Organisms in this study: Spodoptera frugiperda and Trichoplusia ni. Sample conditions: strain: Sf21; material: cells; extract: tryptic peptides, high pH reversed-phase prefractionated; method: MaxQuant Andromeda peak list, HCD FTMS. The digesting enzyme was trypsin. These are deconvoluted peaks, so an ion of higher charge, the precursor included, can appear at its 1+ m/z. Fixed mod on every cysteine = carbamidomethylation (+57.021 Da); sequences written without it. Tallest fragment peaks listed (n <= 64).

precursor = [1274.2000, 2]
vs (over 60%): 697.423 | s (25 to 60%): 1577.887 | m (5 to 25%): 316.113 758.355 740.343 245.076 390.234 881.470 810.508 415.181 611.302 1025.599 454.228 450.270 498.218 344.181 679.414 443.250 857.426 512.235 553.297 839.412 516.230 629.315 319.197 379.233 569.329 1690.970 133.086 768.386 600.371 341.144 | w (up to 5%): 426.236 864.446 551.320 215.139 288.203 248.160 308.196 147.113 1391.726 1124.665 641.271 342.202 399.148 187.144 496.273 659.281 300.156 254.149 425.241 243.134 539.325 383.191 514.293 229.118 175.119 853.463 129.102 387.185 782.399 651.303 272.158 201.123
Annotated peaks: 147.11 is y(1) +K, 248.16 is y(2) +T, 319.20 is y(3) +A, 390.23 is y(4) +A, 600.37 is y(6) +PI, 697.42 is y(7) +P, 810.51 is y(8) +L, 1025.60 is y(10) +SQ, 1124.67 is y(11) +V, 1577.89 is y(15), 1690.97 is y(16) +L, 245.08 is b(2) +DE, 316.11 is b(3) +A, 415.18 is b(4) +V, 516.23 is b(5) +T, 629.32 is b(6) +L, 758.36 is b(7) +E, 857.43 is b(8) +V, 129.10 is y(1)-H2O, 679.41 is y(7)-H2O, 498.22 is b(5)-H2O, 611.30 is b(6)-H2O, 740.34 is b(7)-H2O, 839.41 is b(8)-H2O, 387.19 is a(4), 187.14 is int. TL-CO, 201.12 is int. VT, 215.14 is int. TL, 229.12 is int. EV, 243.13 is int. LE, 254.15 is int. AVT-H2O, 272.16 is int. AVT, 300.16 is int. EAV, 308.20 is int. LPP, 341.14 is int. PEN, 342.20 is int. LEV, 344.18 is int. TLE, 379.23 is int. PPIA, 426.24 is int. SQLP, 443.25 is int. VTLE, 450.27 is int. PPIAA, 454.23 is int. LPEN, 551.32 is int. PPIAAT, 553.30 is int. PENIV
Proposed peptide: DEAVTLEVLPENIVSQLPPIAATK (near certain)
Calculated monoisotopic mass: 2546.3843 Da; Precursor error: +0.4 ppm; Intensity explained: 84%; Protein: U3 small nucleolar RNA-associated protein 4 homolog (LOC118281741, A0A9R0F7H1); Organism: Spodoptera frugiperda; Order not shown by the fragments: D1-E2, P10-I13, S15-Q16, P19-I20